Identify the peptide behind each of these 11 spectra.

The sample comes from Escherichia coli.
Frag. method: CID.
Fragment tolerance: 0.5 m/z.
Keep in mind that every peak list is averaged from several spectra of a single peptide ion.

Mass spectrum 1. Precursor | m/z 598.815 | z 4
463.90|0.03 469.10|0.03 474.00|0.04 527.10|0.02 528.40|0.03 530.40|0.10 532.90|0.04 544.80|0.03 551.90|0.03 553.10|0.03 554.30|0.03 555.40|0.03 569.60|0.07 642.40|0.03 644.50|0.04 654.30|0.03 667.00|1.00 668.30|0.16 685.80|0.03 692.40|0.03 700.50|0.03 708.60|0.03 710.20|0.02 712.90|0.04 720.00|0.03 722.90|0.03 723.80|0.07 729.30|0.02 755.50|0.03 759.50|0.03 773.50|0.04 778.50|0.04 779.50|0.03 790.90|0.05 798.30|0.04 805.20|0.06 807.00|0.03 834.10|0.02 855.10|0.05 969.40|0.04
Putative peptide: LQILADEYLPVDEGGIPHDGLK (90%)
Calculated mass: 2391.2322 Da
Backbone bonds with an ion: 2 of 21
Peak assignments:
y_13^2 667.00
b_9^2 530.40
b_6 654.30

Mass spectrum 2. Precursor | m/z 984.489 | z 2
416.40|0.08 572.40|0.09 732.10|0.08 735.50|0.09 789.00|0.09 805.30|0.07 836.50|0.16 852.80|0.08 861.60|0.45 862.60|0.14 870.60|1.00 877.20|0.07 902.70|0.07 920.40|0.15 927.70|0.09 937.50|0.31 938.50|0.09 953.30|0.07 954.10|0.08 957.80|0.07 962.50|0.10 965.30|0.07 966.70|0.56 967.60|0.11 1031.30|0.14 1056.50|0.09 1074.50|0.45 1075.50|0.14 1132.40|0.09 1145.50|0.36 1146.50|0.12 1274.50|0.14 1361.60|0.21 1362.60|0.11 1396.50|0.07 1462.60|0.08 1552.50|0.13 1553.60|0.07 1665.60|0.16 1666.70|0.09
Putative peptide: IDYNTSEAHTTYGVIGVK (99%)
Calculated mass: 1966.9636 Da
Backbone bonds with an ion: 13 of 17
Peak assignments:
y_16^2 870.60
y_10 1074.50
y_16-H2O^2 or b_16^2 861.60
y_11 1145.50
y_9 937.50
y_13 1361.60
b_15 1665.60
y_8 836.50
y_9-NH3 920.40
b_9 1031.30
y_10 iso1 1075.50
y_12 1274.50
b_14 1552.50
y_11 iso1 1146.50
y_13 iso1 1362.60
y_9 iso1 938.50
b_10 1132.40
y_7 735.50
y_6 572.40
y_10-H2O 1056.50
b_15 iso1 1666.70
y_15^2 789.00
y_14^2 732.10
y_4 416.40
y_14 1462.60
b_7-H2O 805.30
b_8-NH3 877.20
b_12 1396.50
b_14 iso1 1553.60

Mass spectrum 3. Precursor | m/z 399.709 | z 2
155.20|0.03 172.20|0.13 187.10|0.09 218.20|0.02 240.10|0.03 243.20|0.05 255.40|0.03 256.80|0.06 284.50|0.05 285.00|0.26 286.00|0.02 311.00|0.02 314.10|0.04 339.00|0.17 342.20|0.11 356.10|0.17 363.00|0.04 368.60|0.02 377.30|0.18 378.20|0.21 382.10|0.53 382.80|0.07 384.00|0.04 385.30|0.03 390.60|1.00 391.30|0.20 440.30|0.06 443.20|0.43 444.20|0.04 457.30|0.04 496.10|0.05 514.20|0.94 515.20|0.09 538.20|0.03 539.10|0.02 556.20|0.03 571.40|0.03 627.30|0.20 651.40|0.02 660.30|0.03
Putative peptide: GNIATVSH (99%)
Calculated mass: 797.4032 Da
Backbone bonds with an ion: 5 of 7
Peak assignments:
parent-H2O^2 390.60
y_5 514.20
y_4 443.20
b_3 285.00
y_6 627.30
b_4 356.10
b_4-NH3 339.00
b_2 172.20
y_3 342.20
y_5 iso1 515.20
b_5-NH3 440.30
y_2 243.20
b_5 457.30
y_4 iso1 444.20
b_6 556.20
b_6-H2O 538.20

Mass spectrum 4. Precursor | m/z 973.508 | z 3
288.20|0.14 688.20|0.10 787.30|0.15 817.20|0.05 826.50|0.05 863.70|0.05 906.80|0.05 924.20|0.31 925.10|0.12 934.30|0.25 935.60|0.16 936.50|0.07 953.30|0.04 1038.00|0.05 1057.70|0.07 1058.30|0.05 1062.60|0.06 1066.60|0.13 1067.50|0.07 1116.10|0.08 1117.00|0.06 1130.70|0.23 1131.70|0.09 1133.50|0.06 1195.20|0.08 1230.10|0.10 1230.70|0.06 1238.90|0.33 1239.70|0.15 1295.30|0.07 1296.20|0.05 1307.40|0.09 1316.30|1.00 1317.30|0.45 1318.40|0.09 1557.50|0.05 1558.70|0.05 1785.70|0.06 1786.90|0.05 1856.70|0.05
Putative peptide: ISELSEGQIDTLRDEVAKFVVEGDLR (99%)
Calculated mass: 2917.5033 Da
Backbone bonds with an ion: 17 of 25
Peak assignments:
b_24^2 1316.30
y_22^2 1238.90
y_16^2 924.20
y_8 934.30
y_20^2 1130.70
y_25^3 935.60
y_7 787.30
y_2 288.20
b_19^2 1066.60
b_22^2 1230.10
y_6 688.20
b_24-H2O^2 or b_24-NH3^2 1307.40
b_20^2 1116.10
y_21^2 1195.20
y_23^2 1295.30
b_16 1785.70
y_10 1133.50
y_9 1062.60
y_18^2 1038.00
y_14^2 817.20
y_23^3 863.70
b_17 1856.70
y_24^3 906.80
b_14 1557.50
b_14 iso1 1558.70

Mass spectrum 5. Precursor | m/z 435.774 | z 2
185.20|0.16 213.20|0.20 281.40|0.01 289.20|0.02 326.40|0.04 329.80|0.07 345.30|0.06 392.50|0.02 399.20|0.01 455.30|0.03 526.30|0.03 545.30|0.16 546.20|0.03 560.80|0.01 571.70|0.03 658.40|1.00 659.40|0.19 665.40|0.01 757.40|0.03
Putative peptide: IVLEAGIR (99%)
Calculated mass: 869.5335 Da
Backbone bonds with an ion: 5 of 7
Peak assignments:
y_6 658.40
b_2 213.20
y_6 iso1 659.40
a_2 185.20
y_5 545.30
y_6^2 329.80
y_3 345.30
b_3 326.40
b_5 526.30
y_7 757.40
b_4 455.30
y_5 iso1 546.20
y_4-NH3 399.20

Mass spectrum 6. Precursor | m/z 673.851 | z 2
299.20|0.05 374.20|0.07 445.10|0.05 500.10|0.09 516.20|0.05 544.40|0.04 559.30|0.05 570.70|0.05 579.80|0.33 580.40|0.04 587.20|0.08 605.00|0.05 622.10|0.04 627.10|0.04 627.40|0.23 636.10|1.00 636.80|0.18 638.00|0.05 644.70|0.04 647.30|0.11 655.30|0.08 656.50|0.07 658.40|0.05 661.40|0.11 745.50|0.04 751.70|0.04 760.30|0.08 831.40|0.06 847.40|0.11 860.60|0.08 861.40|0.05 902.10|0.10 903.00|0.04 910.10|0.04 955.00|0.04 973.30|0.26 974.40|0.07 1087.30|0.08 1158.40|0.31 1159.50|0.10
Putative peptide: LLTGDSPFAANALG (99%)
Calculated mass: 1345.6878 Da
Backbone bonds with an ion: 7 of 13
Peak assignments:
b_12 1158.40
b_10 973.30
y_9 847.40
b_12 iso1 1159.50
b_9 902.10
b_5 500.10
y_8 760.30
b_11 1087.30
b_6 587.20
y_4 374.20
b_10 iso1 974.40
b_8 831.40
y_5 445.10
y_6 516.20
a_6 559.30
b_9 iso1 903.00

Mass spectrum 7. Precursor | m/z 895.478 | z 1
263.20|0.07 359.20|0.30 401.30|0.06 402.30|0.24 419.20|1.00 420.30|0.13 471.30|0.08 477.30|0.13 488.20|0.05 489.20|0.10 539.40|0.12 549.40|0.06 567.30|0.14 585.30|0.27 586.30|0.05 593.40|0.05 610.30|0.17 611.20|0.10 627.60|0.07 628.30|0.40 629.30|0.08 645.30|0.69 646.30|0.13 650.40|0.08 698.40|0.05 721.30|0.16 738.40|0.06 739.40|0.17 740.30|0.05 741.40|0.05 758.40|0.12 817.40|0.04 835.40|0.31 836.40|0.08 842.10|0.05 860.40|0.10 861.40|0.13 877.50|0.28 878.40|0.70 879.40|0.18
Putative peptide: HLPEPFR (99%)
Calculated mass: 894.4712 Da
Backbone bonds with an ion: 4 of 6
Peak assignments:
y_3 419.20
parent-NH3 878.40
y_5 645.30
y_5-NH3 628.30
parent-H2O 877.50
b_6 721.30
b_4 477.30
y_5 iso1 646.30
y_3 iso1 420.30
y_6 758.40
y_5-NH3 iso1 629.30

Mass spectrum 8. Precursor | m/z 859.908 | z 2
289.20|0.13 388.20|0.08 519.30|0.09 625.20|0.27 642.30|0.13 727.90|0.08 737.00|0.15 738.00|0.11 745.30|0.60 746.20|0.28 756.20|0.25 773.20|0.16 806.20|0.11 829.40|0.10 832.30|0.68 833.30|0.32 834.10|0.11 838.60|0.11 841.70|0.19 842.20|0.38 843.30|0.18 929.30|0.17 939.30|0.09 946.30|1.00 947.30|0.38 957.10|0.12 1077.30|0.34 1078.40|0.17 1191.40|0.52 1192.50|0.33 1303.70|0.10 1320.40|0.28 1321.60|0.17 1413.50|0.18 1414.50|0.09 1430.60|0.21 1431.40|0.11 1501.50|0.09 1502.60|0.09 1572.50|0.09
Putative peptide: IDGLENMNSPEMVAAK (99%)
Calculated mass: 1717.8015 Da
Backbone bonds with an ion: 11 of 15
Peak assignments:
y_9 946.30
y_8 832.30
y_7 745.30
y_11 1191.40
y_9 iso1 947.30
y_10 1077.30
y_11 iso1 1192.50
y_8 iso1 833.30
y_7 iso1 746.20
y_12 1320.40
b_6-NH3 625.20
b_7-NH3 756.20
b_13 1430.60
b_13-NH3 1413.50
y_12 iso1 1321.60
y_9-NH3 929.30
y_10 iso1 1078.40
b_7 773.20
y_3 289.20
b_6 642.30
b_13 iso1 1431.40
b_15 1572.50
b_13-NH3 iso1 1414.50
b_14 1501.50
y_5 519.30
b_14 iso1 1502.60
y_4 388.20

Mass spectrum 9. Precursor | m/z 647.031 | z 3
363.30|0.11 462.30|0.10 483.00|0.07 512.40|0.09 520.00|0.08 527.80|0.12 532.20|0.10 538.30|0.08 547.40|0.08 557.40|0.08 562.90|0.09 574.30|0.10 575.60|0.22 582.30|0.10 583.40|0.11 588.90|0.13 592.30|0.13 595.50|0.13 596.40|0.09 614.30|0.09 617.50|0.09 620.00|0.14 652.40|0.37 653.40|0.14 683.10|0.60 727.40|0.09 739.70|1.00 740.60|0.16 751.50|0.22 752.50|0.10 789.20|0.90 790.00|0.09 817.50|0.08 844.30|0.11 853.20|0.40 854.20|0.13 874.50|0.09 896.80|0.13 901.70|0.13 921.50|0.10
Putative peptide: M(+15.99)SQVLITGATGLVGGHLLR (99%)
Calculated mass: 1938.0721 Da
Backbone bonds with an ion: 9 of 18
Peak assignments:
y_15^2 739.70
y_16^2 789.20
y_14^2 683.10
y_17^2 853.20
y_6 652.40
y_7 751.50
y_6 iso1 653.40
y_5 595.50
y_18^2 896.80
b_3 363.30
y_7 iso1 752.50
b_4 462.30
y_9 921.50
b_17-H2O^2 817.50
b_5-H2O 557.40

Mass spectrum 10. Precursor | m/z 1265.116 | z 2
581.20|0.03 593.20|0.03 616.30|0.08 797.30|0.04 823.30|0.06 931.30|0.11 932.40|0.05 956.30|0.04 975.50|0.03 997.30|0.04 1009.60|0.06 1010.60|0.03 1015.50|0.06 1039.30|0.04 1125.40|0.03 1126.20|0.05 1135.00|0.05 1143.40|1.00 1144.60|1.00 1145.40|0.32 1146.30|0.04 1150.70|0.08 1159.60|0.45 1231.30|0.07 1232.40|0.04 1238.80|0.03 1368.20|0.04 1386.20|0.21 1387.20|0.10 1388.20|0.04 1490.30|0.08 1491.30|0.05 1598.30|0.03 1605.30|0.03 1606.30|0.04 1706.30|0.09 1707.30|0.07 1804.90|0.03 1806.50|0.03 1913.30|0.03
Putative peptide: IEPGDVLVTDMTDPDWEPIMKK (90%)
Calculated mass: 2528.2179 Da
Backbone bonds with an ion: 6 of 21
Peak assignments:
y_9 1143.40
b_13 1386.20
y_7 931.30
b_13 iso1 1387.20
y_14 1706.30
y_12 1490.30
y_5 616.30
y_14 iso1 1707.30
y_17^2 1009.60
b_8 823.30
y_7 iso1 932.40
y_12 iso1 1491.30
y_20-H2O^2 1135.00
b_10 1039.30
y_9-H2O 1125.40
b_6-H2O 593.20

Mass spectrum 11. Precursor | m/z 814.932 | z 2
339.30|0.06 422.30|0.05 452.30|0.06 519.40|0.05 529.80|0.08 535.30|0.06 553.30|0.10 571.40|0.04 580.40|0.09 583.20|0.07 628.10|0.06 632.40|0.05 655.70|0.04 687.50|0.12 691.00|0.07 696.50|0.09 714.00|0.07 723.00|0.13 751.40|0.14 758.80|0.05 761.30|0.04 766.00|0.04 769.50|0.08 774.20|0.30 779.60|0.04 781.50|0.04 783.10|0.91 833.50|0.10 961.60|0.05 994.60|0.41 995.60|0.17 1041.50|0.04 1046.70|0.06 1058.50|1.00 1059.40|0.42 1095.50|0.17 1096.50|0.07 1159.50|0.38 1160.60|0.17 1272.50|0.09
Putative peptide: LAATITPQHLM(+15.99)FNR (99%)
Calculated mass: 1627.8504 Da
Backbone bonds with an ion: 9 of 13
Peak assignments:
y_8 1058.50
y_8 iso1 1059.40
y_9 1159.50
y_9 iso1 1160.60
y_12^2 723.00
y_11^2 687.50
y_6 833.50
b_6-H2O 553.30
y_9^2 580.40
y_10 1272.50
y_5 696.50
y_8^2 529.80
y_4 583.20
y_12-H2O^2 714.00
b_10 1046.70
b_5-H2O 452.30
b_4-H2O 339.30
y_7 961.60
b_6 571.40
y_8-NH3 1041.50
b_8-NH3 779.60